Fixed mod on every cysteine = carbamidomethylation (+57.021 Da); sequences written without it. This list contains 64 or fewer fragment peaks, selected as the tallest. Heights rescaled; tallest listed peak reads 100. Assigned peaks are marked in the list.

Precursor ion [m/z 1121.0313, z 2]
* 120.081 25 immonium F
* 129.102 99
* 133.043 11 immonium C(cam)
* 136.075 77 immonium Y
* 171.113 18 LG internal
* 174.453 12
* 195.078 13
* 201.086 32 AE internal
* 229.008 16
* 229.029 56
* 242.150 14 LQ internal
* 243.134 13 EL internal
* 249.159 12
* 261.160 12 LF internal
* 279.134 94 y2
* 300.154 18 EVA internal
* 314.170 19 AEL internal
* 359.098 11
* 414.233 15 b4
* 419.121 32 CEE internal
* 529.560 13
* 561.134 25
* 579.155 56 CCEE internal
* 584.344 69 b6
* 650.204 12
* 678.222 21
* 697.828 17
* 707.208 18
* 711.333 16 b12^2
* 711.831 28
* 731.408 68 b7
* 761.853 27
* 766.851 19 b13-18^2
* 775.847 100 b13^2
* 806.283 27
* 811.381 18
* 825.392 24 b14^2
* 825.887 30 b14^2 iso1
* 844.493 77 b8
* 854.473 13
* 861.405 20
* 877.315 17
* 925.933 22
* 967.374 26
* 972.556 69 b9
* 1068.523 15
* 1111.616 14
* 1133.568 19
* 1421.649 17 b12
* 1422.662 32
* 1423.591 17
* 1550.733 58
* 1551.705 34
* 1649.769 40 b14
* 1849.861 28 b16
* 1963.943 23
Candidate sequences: {"KLGDGLFLQCCEEVAELYP": "99%"}
Chemical formula: C99H153N23O32S2; Error: -0.6 ppm; Cleavages seen: 10 of 18; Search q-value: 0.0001; Protein: Isocitrate dehydrogenase [NAD] subunit beta, mitochondrial (IDH3B, O43837); Neutral mass: 2240.048 Da; Residues whose order the peaks leave open: K1-D4, G5-L6, C10-E12, A15-E16, Y18-P19

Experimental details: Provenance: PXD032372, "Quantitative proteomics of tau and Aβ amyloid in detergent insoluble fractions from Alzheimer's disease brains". Derived from Homo sapiens. The sample: material: frontal cortex; clinical group: Alzheimer's disease. Peptides were produced with Lys-N as the protease. The instrument was Orbitrap Eclipse, and the fragmentation method was HCD.